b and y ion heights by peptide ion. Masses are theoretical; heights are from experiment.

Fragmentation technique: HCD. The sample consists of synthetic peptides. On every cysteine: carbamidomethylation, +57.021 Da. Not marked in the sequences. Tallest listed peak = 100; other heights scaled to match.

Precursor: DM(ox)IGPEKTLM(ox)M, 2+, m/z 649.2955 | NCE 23
150.058: 32.7 y1
263.070: 100.0 b2
297.094: 55.6 y2
376.154: 42.9 b3
410.178: 10.4 y3
433.175: 25.3 b4
501.252: 5.4 b9 2+
518.264: 11.3 y9 2+
574.770: 56.7 b10 2+
639.320: 6.1 y5
659.271: 6.4 b6
865.416: 60.4 y7
888.413: 7.5 b8
922.437: 83.9 y8
1001.497: 25.8 b9
1035.521: 40.8 y9
1148.533: 9.3 b10

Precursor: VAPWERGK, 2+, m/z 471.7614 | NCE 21
147.113: 0.2 y1
171.113: 5.6 b2
204.134: 0.1 y2
268.166: 0.2 b3
338.182: 0.1 y5 2+
360.235: 0.6 y3
386.709: 100.0 y6 2+
422.227: 6.9 y7 2+
454.245: 0.1 b4
489.278: 0.8 y4
583.287: 0.2 b5
675.357: 1.0 y5
739.389: 0.1 b6
772.410: 8.5 y6
796.410: 0.1 b7
843.447: 0.3 y7

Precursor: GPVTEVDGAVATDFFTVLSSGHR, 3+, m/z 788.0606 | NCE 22
155.081: 35.0 b2
175.119: 13.5 y1
254.150: 46.5 b3
355.198: 27.1 b4
369.199: 13.7 y3
428.735: 7.9 y8 2+
456.231: 16.2 y4
484.240: 37.5 b5
502.270: 5.3 y9 2+
543.263: 29.9 y5
583.309: 43.6 b6
683.841: 11.6 y12 2+
698.336: 27.9 b7
719.360: 23.7 y13 2+
768.894: 38.8 y14 2+
804.412: 17.1 y15 2+
826.394: 19.6 b9
832.923: 53.6 y16 2+
856.464: 21.0 y8
890.437: 100.0 y17 2+
925.463: 16.4 b10
939.971: 83.6 y18 2+
996.500: 8.0 b11
1003.532: 15.3 y9
1004.492: 46.1 y19 2+
1055.016: 84.6 y20 2+
1104.550: 15.2 y21 2+

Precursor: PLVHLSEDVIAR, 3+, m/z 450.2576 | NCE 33
175.119: 37.0 y1
180.124: 4.3 y3 2+
211.144: 21.9 b2
224.139: 22.9 b4 2+
229.658: 2.4 y4 2+
246.156: 49.1 y2
280.681: 9.1 b5 2+
310.213: 13.0 b3
324.197: 24.5 b6 2+
359.240: 99.7 y3
388.719: 6.7 b7 2+
446.232: 35.2 b8 2+
447.271: 78.0 b4
458.309: 65.6 y4
520.280: 56.1 y9 2+
552.308: 1.3 b10 2+
560.355: 12.9 b5
569.814: 9.0 y10 2+
573.336: 68.0 y5
626.356: 10.1 y11 2+
647.388: 5.3 b6
702.378: 44.2 y6
776.430: 3.8 b7
789.410: 100.0 y7
891.457: 27.1 b8
902.494: 42.6 y8
990.525: 4.2 b9
1039.553: 5.6 y9

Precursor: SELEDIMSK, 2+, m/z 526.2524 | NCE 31
147.113: 6.8 y1
217.082: 83.4 b2
234.145: 25.6 y2
330.166: 8.5 b3
365.185: 30.7 y3
418.215: 5.3 y7 2+
478.269: 16.4 y4
593.296: 35.4 y5
722.339: 57.5 y6
835.423: 100.0 y7
964.466: 2.4 y8